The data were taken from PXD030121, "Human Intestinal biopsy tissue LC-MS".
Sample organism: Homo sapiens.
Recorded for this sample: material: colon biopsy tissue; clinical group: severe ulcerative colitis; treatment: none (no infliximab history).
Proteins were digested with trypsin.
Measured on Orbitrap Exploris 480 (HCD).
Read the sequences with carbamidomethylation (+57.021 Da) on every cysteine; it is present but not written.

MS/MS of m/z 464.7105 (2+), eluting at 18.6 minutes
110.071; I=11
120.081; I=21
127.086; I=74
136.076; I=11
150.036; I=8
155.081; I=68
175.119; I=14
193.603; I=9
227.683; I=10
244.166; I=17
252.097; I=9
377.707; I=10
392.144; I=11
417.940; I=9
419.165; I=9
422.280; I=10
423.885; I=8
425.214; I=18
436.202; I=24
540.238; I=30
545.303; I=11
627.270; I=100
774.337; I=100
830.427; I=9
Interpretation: GPFSDSYR
Confidence in the match: very strong
Other candidates: none
Modified residues: none; Elemental formula: C41H57N11O14; Precursor mass error: -2.4 ppm; Explained intensity: 76%; Protein: Carbonic anhydrase 1 (CA1, P00915); Residues: 83-90; Protein's organism: Homo sapiens; Precursor neutral mass: 927.406 Da; Residues whose order the peaks leave open: S6-Y7
Assignments: imm. F at 120.081, a2 at 127.086, imm. Y at 136.076, b2 at 155.081, y1 at 175.119, y3 at 425.214, y7^2+ at 436.202, y4 at 540.238, y5 at 627.270, y6 at 774.337